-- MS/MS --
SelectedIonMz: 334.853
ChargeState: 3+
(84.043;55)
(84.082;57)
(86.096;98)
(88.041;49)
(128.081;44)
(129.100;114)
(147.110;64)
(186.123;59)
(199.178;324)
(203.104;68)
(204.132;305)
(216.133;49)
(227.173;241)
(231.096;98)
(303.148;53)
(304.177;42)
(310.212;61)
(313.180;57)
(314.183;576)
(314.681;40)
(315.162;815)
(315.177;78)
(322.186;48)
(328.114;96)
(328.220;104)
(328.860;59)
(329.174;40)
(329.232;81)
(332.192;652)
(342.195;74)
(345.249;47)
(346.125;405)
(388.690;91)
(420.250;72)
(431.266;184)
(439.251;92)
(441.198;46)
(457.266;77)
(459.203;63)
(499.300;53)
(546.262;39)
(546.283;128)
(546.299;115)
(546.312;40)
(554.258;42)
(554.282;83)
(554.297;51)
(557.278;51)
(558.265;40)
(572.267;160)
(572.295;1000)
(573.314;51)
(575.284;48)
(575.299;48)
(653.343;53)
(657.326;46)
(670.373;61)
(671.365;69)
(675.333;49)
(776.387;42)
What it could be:
1. LITEDVQGK - 99%
Elemental formula: C43H75N11O16 | Monoisotopic mass: 1001.5393 Da | Intensity explained: 78% | Protein's organism: Homo sapiens | Measured neutral mass: 1001.537 Da | Order taken from the database: G8-K9
Interpreted peaks: imm. E-H2O 84.04, imm. K-NH3 84.08, imm. L/I 86.10, y1-H2O 129.10, y2-H2O 186.12, a2 199.18, int TE-CO 203.10, y2 204.13, y4^2 216.13, b2 227.17, int TE 231.10, b3-H2O 310.21, y3-H2O 314.18, y3-NH3 315.16, int TED-H2O 328.11, b3 328.22, precursor-NH3^3 329.17, y3 332.19, int TED 346.13, y7^2 388.69, y4 431.27, b4-H2O 439.25, b4 457.27, y5 546.28, b5-H2O 554.28, b5 572.30, b6-H2O 653.34, y6-H2O 657.33, b6 671.37, y6 675.33, y7 776.39

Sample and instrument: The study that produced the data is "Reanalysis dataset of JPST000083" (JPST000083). The analysed material came from Homo sapiens. Experimental condition: strain: 414C2 induced pluripotent stem cell line; material: cells. The protease here was trypsin. Instrument = TripleTOF 5600.